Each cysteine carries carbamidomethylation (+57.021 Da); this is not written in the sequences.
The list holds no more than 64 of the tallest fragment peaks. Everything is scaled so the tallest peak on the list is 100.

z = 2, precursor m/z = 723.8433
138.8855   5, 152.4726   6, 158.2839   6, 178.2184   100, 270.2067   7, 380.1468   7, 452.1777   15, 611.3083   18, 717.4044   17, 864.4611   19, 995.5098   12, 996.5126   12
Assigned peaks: 717.4044 y5 | 864.4611 y6 | 995.5098 y7 | 611.3083 y9 2+ | 452.1777 b4 | 996.5126 y7 iso1
Shortlist:
* [Gln->pyro-Glu]-QNPEMFK[GG]QTAR | fairly high, 90%
Mods: cyclisation to pyroglutamate on the N-terminus and a diglycine remnant of ubiquitin on K7
Formula: C61H95N19O20S
Error: -0.1 ppm
Intensity explained: 41%
Bond coverage: 4 of 10
Source protein: Ubiquitin-conjugating enzyme E2 K (UBE2K, P61086)
Residues: 136-146

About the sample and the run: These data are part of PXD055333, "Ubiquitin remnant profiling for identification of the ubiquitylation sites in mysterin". Species: Homo sapiens. The sample: strain: HEK293T; material: cells; genotype: mysterin wild type overexpression; extract: K-ε-GG ubiquitin remnant peptide enrichment. Digestion: trypsin. Setup: Orbitrap Fusion Lumos, HCD.